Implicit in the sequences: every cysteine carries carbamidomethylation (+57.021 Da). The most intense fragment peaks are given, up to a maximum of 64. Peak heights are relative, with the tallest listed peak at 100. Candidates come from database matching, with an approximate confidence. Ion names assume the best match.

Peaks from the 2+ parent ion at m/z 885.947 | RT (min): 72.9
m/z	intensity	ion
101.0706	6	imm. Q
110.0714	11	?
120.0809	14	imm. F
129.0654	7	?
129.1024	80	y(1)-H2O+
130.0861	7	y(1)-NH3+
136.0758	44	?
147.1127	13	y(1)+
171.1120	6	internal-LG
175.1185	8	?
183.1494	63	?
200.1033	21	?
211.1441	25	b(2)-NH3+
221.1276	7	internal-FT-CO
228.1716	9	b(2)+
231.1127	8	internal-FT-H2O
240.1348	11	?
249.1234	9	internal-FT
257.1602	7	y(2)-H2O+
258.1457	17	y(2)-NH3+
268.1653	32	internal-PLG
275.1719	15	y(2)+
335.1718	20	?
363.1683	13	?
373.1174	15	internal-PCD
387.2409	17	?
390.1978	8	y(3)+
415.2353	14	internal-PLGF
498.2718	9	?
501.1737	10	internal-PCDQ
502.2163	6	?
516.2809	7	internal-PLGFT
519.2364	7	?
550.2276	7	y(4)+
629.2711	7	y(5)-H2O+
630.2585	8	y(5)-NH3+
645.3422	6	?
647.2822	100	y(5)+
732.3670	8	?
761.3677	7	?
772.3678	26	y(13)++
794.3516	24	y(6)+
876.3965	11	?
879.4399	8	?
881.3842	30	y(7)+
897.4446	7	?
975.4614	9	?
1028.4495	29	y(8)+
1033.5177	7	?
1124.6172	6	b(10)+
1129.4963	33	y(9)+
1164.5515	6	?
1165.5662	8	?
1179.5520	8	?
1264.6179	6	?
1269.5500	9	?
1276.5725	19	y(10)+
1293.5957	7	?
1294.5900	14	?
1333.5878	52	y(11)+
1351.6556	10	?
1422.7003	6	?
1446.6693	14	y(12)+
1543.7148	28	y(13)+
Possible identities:
  KVPLGFTFSFPCDQK: 99%
Modifications: only the fixed ones | Formula: C83H123N19O22S | Monoisotopic mass: 1769.8811 Da | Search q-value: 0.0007 | Observed mass: 1769.879 Da | Order not fixed by the main ion series: K1-V2

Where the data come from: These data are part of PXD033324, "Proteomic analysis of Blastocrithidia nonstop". Recorded for this sample: organism: Blastocrithidia nonstop; strain: p57; material: cells; extract: tryptic peptides (FASP). Proteolysis: trypsin. MS/MS on LTQ Orbitrap Elite, fragmentation by HCD.